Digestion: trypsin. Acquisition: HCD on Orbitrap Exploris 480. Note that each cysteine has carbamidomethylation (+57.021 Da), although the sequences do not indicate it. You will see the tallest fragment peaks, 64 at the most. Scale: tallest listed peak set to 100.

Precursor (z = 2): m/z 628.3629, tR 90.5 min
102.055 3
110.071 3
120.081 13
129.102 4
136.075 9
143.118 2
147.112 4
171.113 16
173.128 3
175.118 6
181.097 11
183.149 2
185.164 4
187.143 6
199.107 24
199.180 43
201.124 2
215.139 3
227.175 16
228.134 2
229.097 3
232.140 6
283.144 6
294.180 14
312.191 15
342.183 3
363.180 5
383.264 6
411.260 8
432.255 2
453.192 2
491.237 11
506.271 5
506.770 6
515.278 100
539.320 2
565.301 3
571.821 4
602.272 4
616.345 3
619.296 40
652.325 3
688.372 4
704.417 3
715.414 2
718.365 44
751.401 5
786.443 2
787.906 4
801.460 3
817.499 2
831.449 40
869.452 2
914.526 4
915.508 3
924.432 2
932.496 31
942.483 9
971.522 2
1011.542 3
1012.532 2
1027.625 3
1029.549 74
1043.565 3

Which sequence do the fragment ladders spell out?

Precursor at m/z 628.3629 and 2+, hence neutral mass 1254.711 Da.

y series | from C-terminus | start H2O + H+ (19.018):
y1 175.118: +156.100 = R
y2 232.140: +57.022 = G
y3 363.180: +131.040 = M
y4 491.237: +128.057 = Q
y5 619.296: +128.059 = Q
y6 718.365: +99.069 = V
y7 831.449: +113.084 = L/I
y8 932.496: +101.047 = T
y9 1029.549: +97.053 = P
MH+ minus the last y ion: 226.17 = possibly L/I + L/I

Putting the steps together: <226.17>PTLVQQMGR. This is not a full sequence. Leu and Ile weigh the same, so both are written L.

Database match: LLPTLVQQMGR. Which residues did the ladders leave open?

LL weighs 226.168, for the gap of 226.17.
Total: 1254.712 Da calculated, 1254.711 Da from the precursor.

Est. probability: 99%
Assignments:
- 171.113: internal-PT-CO
- 175.118: y1
- 181.097: internal-PT-H2O
- 187.143: internal-TL-CO
- 199.107: internal-PT
- 199.180: a2
- 215.139: internal-TL
- 227.175: b2
- 228.134: internal-VQ
- 232.140: y2
- 294.180: internal-LPT-H2O
- 312.191: internal-LPT
- 363.180: y3
- 411.260: internal-PTLV
- 491.237: y4
- 506.271: y9-H2O++
- 506.770: y9-NH3++
- 515.278: y9++
- 539.320: internal-PTLVQ
- 571.821: y10++
- 602.272: y5-NH3
- 619.296: y5
- 718.365: y6
- 831.449: y7
- 932.496: y8
- 1011.542: y9-H2O
- 1029.549: y9